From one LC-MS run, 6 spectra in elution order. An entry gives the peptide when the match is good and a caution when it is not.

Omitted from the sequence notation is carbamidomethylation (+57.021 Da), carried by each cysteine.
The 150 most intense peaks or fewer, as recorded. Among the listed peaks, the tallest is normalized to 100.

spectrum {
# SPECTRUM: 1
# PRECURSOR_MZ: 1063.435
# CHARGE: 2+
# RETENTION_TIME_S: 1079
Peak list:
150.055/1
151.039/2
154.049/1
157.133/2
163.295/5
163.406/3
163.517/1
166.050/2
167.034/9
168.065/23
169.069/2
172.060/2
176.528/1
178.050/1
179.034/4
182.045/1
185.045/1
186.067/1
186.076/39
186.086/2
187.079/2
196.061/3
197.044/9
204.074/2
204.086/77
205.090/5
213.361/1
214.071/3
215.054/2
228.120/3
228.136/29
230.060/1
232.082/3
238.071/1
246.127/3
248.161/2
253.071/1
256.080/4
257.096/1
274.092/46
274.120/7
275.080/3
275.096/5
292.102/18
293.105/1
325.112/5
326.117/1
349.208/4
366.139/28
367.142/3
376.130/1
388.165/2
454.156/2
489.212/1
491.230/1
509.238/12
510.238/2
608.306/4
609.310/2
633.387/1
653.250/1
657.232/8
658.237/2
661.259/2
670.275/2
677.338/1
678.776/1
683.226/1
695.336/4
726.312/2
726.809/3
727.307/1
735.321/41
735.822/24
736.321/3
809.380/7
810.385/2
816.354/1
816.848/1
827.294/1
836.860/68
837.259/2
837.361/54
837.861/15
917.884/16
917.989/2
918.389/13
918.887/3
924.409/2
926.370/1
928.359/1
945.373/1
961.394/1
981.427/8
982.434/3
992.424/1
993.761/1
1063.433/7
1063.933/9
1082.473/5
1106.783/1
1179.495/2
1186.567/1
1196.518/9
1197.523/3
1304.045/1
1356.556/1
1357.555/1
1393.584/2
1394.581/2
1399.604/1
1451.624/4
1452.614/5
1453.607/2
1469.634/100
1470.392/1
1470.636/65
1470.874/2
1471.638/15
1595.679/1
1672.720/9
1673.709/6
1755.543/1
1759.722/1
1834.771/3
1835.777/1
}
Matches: {"LCNTGDNSVCTTK, carrying O-linked sugar of composition HexNAc1Hex1NeuAc1 (+656.228 Da) at an undetermined site": "probable"}
What each peak is: 168.065: HexNAc-2H2O, 169.069: HexNAc-2H2O isotope, 186.076: HexNAc-H2O, 187.079: HexNAc-H2O isotope, 204.086: HexNAc, 205.090: HexNAc isotope, 246.127: a(2), 248.161: y(2), 274.092: NeuAc-H2O, 274.120: b(2), 275.080: internal CN, 275.096: NeuAc-H2O isotope, 292.102: NeuAc, 293.105: NeuAc isotope, 349.208: y(3), 366.139: HexHexNAc, 367.142: HexHexNAc isotope, 376.130: internal CNT, 388.165: b(3), 489.212: b(4), 491.230: y(4)-H2O, 509.238: y(4), 510.238: y(4) isotope, 608.306: y(5), 609.310: y(5) isotope, 657.232: HexHexNAcNeuAc, 658.237: HexHexNAcNeuAc isotope, 661.259: b(6), 670.275: y(12)-NH3^2, 677.338: y(6)-H2O, 678.776: y(12)^2, 695.336: y(6), 735.321: Y0^2, 735.822: Y0^2 isotope, 736.321: Y0^2 2nd isotope, 809.380: y(7), 810.385: y(7) isotope, 836.860: Y1^2, 837.361: Y1^2 isotope, 837.861: Y1^2 2nd isotope, 924.409: y(8), 961.394: b(9), 981.427: y(9), 982.434: y(9) isotope, 1063.433: precursor^2, 1063.933: precursor^2 isotope, 1082.473: y(10), 1179.495: y(11)-NH3, 1196.518: y(11), 1197.523: y(11) isotope, 1356.556: y(12), 1357.555: y(12) isotope, 1469.634: Y0, 1470.636: Y0 isotope, 1471.638: Y0 2nd isotope, 1672.720: Y1

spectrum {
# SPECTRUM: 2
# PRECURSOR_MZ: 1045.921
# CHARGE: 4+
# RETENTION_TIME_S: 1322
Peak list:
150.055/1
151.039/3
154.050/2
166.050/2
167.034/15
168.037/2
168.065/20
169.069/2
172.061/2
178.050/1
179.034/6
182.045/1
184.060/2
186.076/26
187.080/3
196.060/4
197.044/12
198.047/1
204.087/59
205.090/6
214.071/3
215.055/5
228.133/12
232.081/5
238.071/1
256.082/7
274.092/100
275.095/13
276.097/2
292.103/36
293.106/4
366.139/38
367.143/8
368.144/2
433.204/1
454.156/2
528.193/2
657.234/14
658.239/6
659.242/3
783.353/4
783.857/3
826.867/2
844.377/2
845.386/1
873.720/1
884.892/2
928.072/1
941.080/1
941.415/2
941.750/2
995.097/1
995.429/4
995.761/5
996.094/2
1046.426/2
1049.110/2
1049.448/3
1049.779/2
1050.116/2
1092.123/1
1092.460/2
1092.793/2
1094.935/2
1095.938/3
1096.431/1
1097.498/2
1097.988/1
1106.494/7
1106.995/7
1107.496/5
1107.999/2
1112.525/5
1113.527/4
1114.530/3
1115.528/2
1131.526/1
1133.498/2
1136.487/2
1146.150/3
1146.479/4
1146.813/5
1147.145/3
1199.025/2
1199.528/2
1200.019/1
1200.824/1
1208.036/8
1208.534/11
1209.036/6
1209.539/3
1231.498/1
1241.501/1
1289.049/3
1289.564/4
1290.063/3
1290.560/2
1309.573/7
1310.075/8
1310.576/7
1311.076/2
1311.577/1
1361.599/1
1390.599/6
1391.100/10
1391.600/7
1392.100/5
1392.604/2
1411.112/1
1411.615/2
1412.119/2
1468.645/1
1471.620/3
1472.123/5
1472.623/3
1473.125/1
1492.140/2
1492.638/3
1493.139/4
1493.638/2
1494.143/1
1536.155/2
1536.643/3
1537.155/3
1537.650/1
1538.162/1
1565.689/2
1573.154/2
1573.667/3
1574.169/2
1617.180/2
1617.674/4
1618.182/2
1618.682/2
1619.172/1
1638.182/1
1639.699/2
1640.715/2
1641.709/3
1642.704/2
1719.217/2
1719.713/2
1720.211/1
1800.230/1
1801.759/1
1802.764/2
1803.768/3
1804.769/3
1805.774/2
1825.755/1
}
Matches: unknown

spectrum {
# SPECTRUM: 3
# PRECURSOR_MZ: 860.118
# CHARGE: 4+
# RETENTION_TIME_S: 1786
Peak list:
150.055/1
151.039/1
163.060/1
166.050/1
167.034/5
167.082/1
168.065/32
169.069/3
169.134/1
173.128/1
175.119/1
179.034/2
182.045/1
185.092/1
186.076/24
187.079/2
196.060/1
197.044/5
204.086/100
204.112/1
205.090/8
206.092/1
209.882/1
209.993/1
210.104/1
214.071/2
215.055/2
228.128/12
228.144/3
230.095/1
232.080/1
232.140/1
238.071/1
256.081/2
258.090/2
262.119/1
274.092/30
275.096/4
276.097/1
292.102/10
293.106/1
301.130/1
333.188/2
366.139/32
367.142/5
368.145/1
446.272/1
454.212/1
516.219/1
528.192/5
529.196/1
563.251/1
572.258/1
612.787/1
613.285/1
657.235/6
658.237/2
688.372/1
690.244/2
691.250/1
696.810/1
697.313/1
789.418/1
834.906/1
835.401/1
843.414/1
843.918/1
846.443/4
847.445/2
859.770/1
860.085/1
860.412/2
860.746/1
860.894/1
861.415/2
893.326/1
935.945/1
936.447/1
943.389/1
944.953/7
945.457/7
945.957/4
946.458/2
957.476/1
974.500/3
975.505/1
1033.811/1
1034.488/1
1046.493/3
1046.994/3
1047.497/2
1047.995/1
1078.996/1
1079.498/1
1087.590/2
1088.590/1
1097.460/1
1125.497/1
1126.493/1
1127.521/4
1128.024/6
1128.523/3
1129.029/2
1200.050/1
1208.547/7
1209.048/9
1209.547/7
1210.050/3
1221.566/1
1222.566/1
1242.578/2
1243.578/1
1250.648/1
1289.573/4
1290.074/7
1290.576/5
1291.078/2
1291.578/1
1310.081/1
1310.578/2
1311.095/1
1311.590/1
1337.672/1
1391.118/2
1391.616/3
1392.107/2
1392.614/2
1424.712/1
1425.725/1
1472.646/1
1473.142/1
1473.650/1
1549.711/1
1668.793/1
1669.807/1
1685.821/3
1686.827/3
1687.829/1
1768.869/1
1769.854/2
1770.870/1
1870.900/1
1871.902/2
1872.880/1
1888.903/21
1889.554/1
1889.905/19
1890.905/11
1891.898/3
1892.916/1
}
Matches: {"FN(+1751.62)SSYLQGTNQITGR": "probable"}
PTMs: an N-glycan of composition HexNAc4Hex4NeuAc1 on N2 | Calculated monoisotopic mass: 3436.4411 Da | Intensity explained: 79% | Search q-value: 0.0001
What each peak is: 168.065: HexNAc-2H2O, 169.069: HexNAc-2H2O isotope, 186.076: HexNAc-H2O, 187.079: HexNAc-H2O isotope, 204.086: HexNAc, 205.090: HexNAc isotope, 206.092: HexNAc 2nd isotope, 232.140: y(2), 274.092: NeuAc-H2O, 275.096: NeuAc-H2O isotope, 276.097: NeuAc-H2O 2nd isotope, 292.102: NeuAc, 293.106: NeuAc isotope, 333.188: y(3), 366.139: HexHexNAc, 367.142: HexHexNAc isotope, 368.145: HexHexNAc 2nd isotope, 446.272: y(4), 528.192: Hex2HexNAc, 529.196: Hex2HexNAc isotope, 657.235: HexHexNAcNeuAc, 658.237: HexHexNAcNeuAc isotope, 843.414: Y0^2, 843.918: Y0^2 isotope, 846.443: y(8), 847.445: y(8) isotope, 944.953: Y1^2, 945.457: Y1^2 isotope, 945.957: Y1^2 2nd isotope, 946.458: Y1^2 3rd isotope, 974.500: y(9), 975.505: y(9) isotope, 1046.493: Y2^2, 1046.994: Y2^2 isotope, 1047.497: Y2^2 2nd isotope, 1047.995: Y2^2 3rd isotope, 1087.590: y(10), 1088.590: y(10) isotope, 1127.521: Y3^2, 1128.024: Y3^2 isotope, 1128.523: Y3^2 2nd isotope, 1129.029: Y3^2 3rd isotope, 1208.547: Y4^2, 1209.048: Y4^2 isotope, 1209.547: Y4^2 2nd isotope, 1210.050: Y4^2 3rd isotope, 1250.648: y(11), 1289.573: Y5^2, 1290.074: Y5^2 isotope, 1290.576: Y5^2 2nd isotope, 1291.078: Y5^2 3rd isotope, 1424.712: y(13), 1425.725: y(13) isotope, 1685.821: Y0, 1686.827: Y0 isotope, 1687.829: Y0 2nd isotope, 1888.903: Y1, 1889.905: Y1 isotope, 1890.905: Y1 2nd isotope, 1891.898: Y1 3rd isotope

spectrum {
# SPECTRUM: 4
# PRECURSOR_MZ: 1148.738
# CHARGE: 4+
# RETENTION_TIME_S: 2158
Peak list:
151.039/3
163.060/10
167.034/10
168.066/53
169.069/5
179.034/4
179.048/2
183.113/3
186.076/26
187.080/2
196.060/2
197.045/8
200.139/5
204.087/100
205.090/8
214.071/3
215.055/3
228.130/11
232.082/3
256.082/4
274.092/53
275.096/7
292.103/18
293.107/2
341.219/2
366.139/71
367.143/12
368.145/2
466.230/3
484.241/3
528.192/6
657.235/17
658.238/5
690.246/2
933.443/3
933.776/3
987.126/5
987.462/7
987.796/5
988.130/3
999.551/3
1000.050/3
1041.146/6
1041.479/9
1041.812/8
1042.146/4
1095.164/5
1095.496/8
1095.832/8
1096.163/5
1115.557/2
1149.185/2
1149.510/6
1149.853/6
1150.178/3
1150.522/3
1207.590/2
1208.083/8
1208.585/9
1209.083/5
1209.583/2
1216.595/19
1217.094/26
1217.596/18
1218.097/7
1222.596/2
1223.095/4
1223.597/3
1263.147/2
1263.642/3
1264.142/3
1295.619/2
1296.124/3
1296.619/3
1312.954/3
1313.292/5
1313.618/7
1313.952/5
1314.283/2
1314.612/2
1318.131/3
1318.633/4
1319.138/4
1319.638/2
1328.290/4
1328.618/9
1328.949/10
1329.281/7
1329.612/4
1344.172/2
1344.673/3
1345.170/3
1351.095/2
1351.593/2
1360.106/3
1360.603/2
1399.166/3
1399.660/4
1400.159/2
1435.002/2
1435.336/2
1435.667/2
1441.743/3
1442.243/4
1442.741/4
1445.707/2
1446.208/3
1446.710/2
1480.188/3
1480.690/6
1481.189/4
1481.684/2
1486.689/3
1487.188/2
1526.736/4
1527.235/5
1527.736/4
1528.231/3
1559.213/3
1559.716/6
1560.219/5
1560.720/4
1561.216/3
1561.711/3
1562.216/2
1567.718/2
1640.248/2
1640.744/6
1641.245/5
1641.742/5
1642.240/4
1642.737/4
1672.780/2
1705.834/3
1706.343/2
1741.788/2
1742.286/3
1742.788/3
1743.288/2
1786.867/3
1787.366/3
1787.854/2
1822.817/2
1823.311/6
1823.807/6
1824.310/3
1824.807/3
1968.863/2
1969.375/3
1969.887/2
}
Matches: no confident match

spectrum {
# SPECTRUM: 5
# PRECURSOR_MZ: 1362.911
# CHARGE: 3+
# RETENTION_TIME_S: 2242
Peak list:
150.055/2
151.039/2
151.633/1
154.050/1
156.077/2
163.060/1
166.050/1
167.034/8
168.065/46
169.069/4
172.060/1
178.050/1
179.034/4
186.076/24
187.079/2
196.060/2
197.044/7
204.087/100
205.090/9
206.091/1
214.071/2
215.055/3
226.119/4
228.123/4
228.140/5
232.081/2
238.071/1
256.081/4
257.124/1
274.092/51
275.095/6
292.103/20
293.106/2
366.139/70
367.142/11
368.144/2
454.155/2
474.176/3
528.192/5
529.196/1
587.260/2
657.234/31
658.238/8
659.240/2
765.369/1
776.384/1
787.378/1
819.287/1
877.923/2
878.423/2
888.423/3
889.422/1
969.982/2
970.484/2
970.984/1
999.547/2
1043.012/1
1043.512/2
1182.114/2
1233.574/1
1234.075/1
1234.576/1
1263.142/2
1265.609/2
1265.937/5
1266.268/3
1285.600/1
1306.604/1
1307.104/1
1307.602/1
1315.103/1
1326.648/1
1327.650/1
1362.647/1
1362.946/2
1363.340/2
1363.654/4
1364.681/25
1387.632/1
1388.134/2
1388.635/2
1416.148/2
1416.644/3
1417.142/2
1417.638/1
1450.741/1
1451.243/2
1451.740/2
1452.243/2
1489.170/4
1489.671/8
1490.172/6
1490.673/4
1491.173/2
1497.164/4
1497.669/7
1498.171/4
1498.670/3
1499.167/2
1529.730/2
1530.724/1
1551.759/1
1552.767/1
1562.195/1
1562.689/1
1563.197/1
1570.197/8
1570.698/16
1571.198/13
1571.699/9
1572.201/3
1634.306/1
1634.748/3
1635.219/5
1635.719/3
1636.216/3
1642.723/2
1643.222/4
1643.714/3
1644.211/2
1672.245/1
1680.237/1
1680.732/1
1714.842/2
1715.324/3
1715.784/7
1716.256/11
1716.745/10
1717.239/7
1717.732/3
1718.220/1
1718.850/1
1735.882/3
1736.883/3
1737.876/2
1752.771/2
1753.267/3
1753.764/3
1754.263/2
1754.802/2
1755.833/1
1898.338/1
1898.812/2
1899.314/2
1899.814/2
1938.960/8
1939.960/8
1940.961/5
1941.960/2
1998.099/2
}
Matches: {"ALPQPQN(+2350.83)VTSLLGCTH": "probable"}
PTMs: an N-glycan of composition HexNAc4Hex5Fuc1NeuAc2 on N7 | Calculated monoisotopic mass: 4085.7027 Da | Intensity explained: 58% | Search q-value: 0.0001
What each peak is: 156.077: y(1), 168.065: HexNAc-2H2O, 169.069: HexNAc-2H2O isotope, 186.076: HexNAc-H2O, 187.079: HexNAc-H2O isotope, 204.087: HexNAc, 205.090: HexNAc isotope, 206.091: HexNAc 2nd isotope, 226.119: internal PQ, 257.124: y(2), 274.092: NeuAc-H2O, 275.095: NeuAc-H2O isotope, 292.103: NeuAc, 293.106: NeuAc isotope, 366.139: HexHexNAc, 367.142: HexHexNAc isotope, 368.144: HexHexNAc 2nd isotope, 474.176: y(4), 528.192: Hex2HexNAc, 529.196: Hex2HexNAc isotope, 587.260: y(5), 657.234: HexHexNAcNeuAc, 658.238: HexHexNAcNeuAc isotope, 659.240: HexHexNAcNeuAc 2nd isotope, 776.384: y(14)^2, 787.378: y(7), 888.423: y(8), 889.422: y(8) isotope, 969.982: Y1^2, 970.484: Y1^2 isotope, 970.984: Y1^2 2nd isotope, 1043.012: Y1+Fuc^2, 1043.512: Y1+Fuc^2 isotope, 1233.574: Y4^2, 1234.075: Y4^2 isotope, 1234.576: Y4^2 2nd isotope, 1326.648: y(12), 1327.650: y(12) isotope, 1551.759: y(14), 1552.767: y(14) isotope, 1735.882: Y0, 1736.883: Y0 isotope, 1737.876: Y0 2nd isotope, 1938.960: Y1, 1939.960: Y1 isotope, 1940.961: Y1 2nd isotope, 1941.960: Y1 3rd isotope

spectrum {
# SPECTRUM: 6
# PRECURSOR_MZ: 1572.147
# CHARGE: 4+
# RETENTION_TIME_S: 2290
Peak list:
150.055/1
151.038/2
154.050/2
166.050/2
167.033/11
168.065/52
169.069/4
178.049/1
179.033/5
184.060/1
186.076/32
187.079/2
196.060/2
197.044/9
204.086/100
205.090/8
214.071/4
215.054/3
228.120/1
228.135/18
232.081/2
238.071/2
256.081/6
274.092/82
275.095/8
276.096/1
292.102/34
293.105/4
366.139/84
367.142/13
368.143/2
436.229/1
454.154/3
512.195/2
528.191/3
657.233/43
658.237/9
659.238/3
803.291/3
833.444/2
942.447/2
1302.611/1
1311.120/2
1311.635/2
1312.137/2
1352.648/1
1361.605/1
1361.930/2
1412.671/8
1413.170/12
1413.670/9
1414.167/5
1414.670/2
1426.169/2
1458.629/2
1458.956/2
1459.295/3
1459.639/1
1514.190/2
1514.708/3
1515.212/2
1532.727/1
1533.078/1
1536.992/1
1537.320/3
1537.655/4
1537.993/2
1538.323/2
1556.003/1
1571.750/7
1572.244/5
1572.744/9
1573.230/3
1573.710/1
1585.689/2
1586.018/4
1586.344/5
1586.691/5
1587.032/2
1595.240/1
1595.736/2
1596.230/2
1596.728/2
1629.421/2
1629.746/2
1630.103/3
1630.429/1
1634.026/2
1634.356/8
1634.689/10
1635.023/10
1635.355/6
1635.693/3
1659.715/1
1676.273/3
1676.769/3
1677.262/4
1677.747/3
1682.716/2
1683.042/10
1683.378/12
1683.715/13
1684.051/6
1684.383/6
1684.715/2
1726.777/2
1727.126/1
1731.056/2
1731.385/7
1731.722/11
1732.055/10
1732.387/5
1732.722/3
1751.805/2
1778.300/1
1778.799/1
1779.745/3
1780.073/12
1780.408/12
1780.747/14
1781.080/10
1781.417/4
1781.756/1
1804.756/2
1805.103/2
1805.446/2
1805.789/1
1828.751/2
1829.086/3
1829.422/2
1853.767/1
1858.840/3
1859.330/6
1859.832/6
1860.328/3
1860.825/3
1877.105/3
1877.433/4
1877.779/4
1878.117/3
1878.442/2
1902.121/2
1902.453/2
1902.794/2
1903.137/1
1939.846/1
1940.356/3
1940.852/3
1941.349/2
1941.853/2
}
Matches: {"HGIQYFNN(+3663.29)NTQHSSLFMLNEVK with an M+1 precursor": "probable"}
PTMs: an N-glycan of composition HexNAc6Hex7Fuc1NeuAc4 on N8 | Calculated monoisotopic mass: 6283.5348 Da | Intensity explained: 57% | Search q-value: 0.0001
What each peak is: 168.065: HexNAc-2H2O, 169.069: HexNAc-2H2O isotope, 186.076: HexNAc-H2O, 187.079: HexNAc-H2O isotope, 204.086: HexNAc, 205.090: HexNAc isotope, 228.135: internal LN, 274.092: NeuAc-H2O, 275.095: NeuAc-H2O isotope, 276.096: NeuAc-H2O 2nd isotope, 292.102: NeuAc, 293.105: NeuAc isotope, 366.139: HexHexNAc, 367.142: HexHexNAc isotope, 368.143: HexHexNAc 2nd isotope, 436.229: b(4), 512.195: HexHexNAcFuc, 528.191: Hex2HexNAc, 657.233: HexHexNAcNeuAc, 658.237: HexHexNAcNeuAc isotope, 659.238: HexHexNAcNeuAc 2nd isotope, 1311.120: Y0^2, 1412.671: Y1^2, 1413.170: Y1^2 isotope, 1413.670: Y1^2 2nd isotope, 1414.167: Y1^2 3rd isotope, 1595.240: Y3^2, 1595.736: Y3^2 isotope, 1596.230: Y3^2 2nd isotope, 1596.728: Y3^2 3rd isotope, 1676.273: Y4^2, 1676.769: Y4^2 isotope, 1677.262: Y4^2 2nd isotope

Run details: Conditions of this sample: material: serum. Proteins were cut into peptides with trypsin. MS/MS fragmentation: HCD.